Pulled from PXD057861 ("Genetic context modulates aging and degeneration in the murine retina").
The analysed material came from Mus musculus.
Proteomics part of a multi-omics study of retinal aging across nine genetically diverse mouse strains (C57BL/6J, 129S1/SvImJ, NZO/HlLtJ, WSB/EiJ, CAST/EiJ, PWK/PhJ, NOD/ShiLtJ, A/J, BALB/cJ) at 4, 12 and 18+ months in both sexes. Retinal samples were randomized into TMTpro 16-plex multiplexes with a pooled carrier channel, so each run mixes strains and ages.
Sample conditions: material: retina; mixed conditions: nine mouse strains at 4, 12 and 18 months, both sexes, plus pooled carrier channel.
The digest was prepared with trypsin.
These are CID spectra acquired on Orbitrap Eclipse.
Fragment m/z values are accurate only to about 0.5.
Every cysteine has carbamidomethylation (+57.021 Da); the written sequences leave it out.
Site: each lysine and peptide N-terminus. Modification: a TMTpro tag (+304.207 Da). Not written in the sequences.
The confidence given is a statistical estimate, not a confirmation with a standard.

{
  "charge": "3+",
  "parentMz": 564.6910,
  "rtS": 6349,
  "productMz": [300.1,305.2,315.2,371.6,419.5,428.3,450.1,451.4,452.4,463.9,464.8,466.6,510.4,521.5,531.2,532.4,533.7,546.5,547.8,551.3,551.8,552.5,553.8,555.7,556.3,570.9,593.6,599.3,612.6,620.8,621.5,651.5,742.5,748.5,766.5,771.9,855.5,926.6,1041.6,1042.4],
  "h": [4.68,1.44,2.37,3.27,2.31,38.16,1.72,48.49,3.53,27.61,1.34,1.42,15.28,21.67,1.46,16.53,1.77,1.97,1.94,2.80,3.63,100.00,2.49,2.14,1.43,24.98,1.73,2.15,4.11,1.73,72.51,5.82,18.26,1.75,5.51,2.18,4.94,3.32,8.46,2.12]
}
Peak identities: b5(2+) (428.3), y1 (451.4), y1 13C (452.4), b6(2+) (463.9), b7(2+) (521.5), b2 or y7(2+) (532.4), y2 (552.5), b8(2+) (570.9), b9(2+) (621.5), y3 (651.5), b4 (742.5), y4 (766.5), b5 (855.5), b6 (926.6), b7 (1041.6), b7 13C (1042.4)
Peptide: NIPLLADVTK (0.99)
Modified residues: only the fixed ones
Elemental formula: C65[13C]14H136N14[15N]4O21
Matched intensity: 86%
Source protein: Peroxiredoxin-2 (Prdx2, Q61171)
Protein positions: 100-109
Organism: Mus musculus
Precursor neutral mass: 1691.051 Da
Peptide ends: one end was not made by the enzyme
Stretches of unproven order: N1-L4